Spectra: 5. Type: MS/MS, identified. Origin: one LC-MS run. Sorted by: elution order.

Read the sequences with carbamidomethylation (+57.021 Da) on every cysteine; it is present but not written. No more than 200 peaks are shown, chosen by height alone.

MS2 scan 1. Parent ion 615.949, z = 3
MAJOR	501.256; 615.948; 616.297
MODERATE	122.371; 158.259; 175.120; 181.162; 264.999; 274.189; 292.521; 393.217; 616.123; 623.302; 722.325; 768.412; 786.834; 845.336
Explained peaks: 175.120 y1 +R, 274.189 y2 +V, 393.217 y6++, 501.256 y8++ +SE, 623.302 y10++ +ED, 845.336 b7, 786.834 b13++, 768.412 y6-NH3, 615.948 prec+++
Top candidate: EREADEDSEPEREVR
Certainty: 90%
Calculated monoisotopic mass: 1844.8137 Da
Backbone bonds with an ion: 5 of 14
Precursor neutral mass: 1844.825 Da

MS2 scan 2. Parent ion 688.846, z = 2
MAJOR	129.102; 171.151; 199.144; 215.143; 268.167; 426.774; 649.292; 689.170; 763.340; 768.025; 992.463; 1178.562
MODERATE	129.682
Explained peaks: 649.292 y6, 763.340 y7 +N, 1178.562 y11, 199.144 b2 +VV, 268.167 b3-H2O, 171.151 a2
Top candidate: VVSVTQNSGSENR
Certainty: 90%
Calculated monoisotopic mass: 1375.6692 Da
Backbone bonds with an ion: 3 of 12
Precursor neutral mass: 1375.677 Da

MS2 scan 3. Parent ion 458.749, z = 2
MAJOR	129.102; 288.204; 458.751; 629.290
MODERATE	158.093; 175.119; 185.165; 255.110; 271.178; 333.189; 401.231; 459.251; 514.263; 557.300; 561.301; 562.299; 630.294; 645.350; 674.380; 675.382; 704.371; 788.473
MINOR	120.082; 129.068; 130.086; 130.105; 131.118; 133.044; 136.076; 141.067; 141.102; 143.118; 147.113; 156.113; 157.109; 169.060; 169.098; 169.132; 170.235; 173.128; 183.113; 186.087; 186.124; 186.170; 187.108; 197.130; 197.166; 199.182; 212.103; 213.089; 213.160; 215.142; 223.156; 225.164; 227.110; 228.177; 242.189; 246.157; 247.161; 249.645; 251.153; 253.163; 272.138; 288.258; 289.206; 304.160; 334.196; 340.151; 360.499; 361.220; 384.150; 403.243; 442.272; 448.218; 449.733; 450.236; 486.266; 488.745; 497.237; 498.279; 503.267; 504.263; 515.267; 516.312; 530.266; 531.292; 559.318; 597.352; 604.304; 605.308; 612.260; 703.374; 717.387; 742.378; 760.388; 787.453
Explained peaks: 175.119 y1 +R, 288.204 y2 +L, 516.312 y4 +LD, 645.350 y5 +E, 401.231 y6++ +R, 272.138 b2 +DR, 514.263 b4 +EL, 629.290 b5 +D, 742.378 b6 +L, 157.109 y1-H2O, 158.093 y1-NH3, 271.178 y2-NH3, 255.110 b2-NH3, 384.150 b3-NH3, 497.237 b4-NH3, 612.260 b5-NH3, 486.266 a4, 449.733 prec-H2O++, 450.236 prec-NH3++, 289.206 y2 isotope, 515.267 b4 isotope, 630.294 b5 isotope
Top candidate: DRELDLR
Certainty: 85%
Calculated monoisotopic mass: 915.4774 Da
Backbone bonds with an ion: 6 of 6
Precursor neutral mass: 915.483 Da

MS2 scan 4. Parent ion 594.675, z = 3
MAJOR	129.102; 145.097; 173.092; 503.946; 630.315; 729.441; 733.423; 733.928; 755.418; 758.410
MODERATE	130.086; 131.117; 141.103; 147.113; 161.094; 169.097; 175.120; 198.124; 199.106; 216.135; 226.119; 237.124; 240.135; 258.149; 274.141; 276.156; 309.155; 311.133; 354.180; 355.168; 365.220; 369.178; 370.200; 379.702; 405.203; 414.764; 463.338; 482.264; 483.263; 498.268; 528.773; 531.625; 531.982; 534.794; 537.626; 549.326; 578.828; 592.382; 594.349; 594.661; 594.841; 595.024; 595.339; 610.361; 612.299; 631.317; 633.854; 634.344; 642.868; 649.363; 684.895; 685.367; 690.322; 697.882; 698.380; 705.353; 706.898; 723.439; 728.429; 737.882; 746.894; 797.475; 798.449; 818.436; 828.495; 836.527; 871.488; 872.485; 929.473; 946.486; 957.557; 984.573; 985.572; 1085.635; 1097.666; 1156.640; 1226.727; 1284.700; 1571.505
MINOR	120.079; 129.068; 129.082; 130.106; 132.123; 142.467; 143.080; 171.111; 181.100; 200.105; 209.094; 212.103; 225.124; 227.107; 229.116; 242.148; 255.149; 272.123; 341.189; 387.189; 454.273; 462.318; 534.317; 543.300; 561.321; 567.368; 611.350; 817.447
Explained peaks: 147.113 y1 +K, 276.156 y2 +E, 405.203 y3 +E, 630.315 y5 +PQ, 758.410 y6 +K, 379.702 y6++, 871.488 y7 +I, 984.573 y8 +L, 1097.666 y9 +I, 549.326 y9++, 1226.727 y10 +E, 649.363 y11++ +A, 684.895 y12++ +A, 733.423 y13++ +P, 797.475 y14++ +K, 531.982 y14+++, 685.367 b7, 798.449 b8 +I, 818.436 b15++, 129.102 y1-H2O, 130.086 y1-NH3, 258.149 y2-H2O, 387.189 y3-H2O, 612.299 y5-H2O, 199.106 b4-NH3++, 161.094 a2, 240.135 int PAA, 272.123 int AAE, 369.178 int PAAE, 482.264 int PAAEI, 130.106 y1-H2O isotope, 483.263 int PAAEI isotope, 631.317 y5 isotope, 733.928 y13++ isotope, 872.485 y7 isotope, 985.572 y8 isotope
Top candidate: TSKPAAEILIKPQEEK
Certainty: 99%
Calculated monoisotopic mass: 1780.9935 Da
Backbone bonds with an ion: 13 of 15
Precursor neutral mass: 1781.003 Da

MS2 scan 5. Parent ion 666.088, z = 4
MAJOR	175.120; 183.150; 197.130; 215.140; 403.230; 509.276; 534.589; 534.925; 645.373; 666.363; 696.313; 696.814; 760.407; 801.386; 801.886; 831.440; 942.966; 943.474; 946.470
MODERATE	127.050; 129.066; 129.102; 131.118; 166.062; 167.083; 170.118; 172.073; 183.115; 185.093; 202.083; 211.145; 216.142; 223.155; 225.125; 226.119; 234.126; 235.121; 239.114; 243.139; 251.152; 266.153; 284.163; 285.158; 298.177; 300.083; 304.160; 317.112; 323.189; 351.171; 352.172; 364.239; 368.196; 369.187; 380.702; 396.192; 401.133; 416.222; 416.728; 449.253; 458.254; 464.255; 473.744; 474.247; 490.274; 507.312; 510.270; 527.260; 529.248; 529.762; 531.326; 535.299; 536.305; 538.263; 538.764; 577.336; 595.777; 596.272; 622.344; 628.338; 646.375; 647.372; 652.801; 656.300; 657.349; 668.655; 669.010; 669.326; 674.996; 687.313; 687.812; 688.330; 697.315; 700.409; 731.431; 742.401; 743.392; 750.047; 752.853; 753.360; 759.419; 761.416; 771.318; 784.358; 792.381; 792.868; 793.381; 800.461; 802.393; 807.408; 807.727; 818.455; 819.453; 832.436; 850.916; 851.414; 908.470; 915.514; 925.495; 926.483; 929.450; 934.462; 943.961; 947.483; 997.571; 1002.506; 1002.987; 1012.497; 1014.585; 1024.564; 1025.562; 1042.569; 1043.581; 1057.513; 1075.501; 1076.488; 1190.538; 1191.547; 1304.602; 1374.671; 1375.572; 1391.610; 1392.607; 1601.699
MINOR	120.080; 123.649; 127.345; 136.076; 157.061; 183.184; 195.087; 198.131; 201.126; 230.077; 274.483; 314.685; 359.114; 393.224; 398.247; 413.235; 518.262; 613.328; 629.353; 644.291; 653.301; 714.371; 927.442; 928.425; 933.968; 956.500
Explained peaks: 175.120 y1 +R, 304.160 y2 +E, 403.230 y3 +V, 531.326 y4 +K, 645.373 y5 +N, 323.189 y5++, 760.407 y6 +D, 380.702 y6++, 831.440 y7 +A, 416.222 y7++, 946.470 y8 +D, 473.744 y8++, 1075.501 y9 +E, 538.263 y9++, 1190.538 y10 +D, 595.777 y10++, 1304.602 y11 +N, 652.801 y11++, 1391.610 y12 +S, 696.313 y12++, 752.853 y13++ +I, 801.386 y14++ +P, 534.589 y14+++, 850.916 y15++ +V, 942.966 y17++ +PS, 750.047 y20+++ +LLH, 243.139 b2 +EI, 628.338 y5-NH3, 742.401 y6-H2O, 929.450 y8-NH3, 1057.513 y9-H2O, 529.248 y9-H2O++, 644.291 y11-NH3++, 687.313 y12-H2O++, 792.381 y14-H2O++, 792.868 y14-NH3++, 933.968 y17-H2O++, 934.462 y17-NH3++, 1002.987 y18-NH3++, 225.125 b2-H2O, 396.192 b4-H2O, 509.276 b5-H2O, 759.419 b7-H2O, 1042.569 b10-H2O, 215.140 a2, 167.083 int PS-H2O, 172.073 int GN, 183.115 int IS-H2O, 183.150 int PI-CO, 185.093 int PS, 197.130 int VP, 201.126 int IS, 202.083 int SN, 211.145 int PI, 223.155 int LH-CO, 230.077 int ND, 235.121 int HP, 251.152 int LH, 266.153 int PSV-H2O, 284.163 int PSV, 285.158 int IGN, 298.177 int PIS, 317.112 int SND, 364.239 int LLH, 198.131 int VP isotope, 216.142 a2 isotope, 474.247 y8++ isotope, 534.925 y14+++ isotope, 538.764 y9++ isotope, 646.375 y5 isotope, 653.301 y11++ isotope, 696.814 y12++ isotope, 697.315 y12++ 2nd isotope, 753.360 y13++ isotope, 761.416 y6 isotope, 801.886 y14++ isotope, 802.393 y14++ 2nd isotope, 851.414 y15++ isotope, 943.474 y17++ isotope, 1043.581 b10-H2O isotope, 1191.547 y10 isotope, 1392.607 y12 isotope
Top candidate: EIGNLLHPSVPISNDEDADNKVER
Certainty: 99%
Calculated monoisotopic mass: 2660.3042 Da
Backbone bonds with an ion: 18 of 23
Precursor neutral mass: 2660.323 Da

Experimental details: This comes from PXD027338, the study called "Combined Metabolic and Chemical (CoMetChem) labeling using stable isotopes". Source organism: Mus musculus. The peptides result from digestion with trypsin. Fragmentation mode: HCD.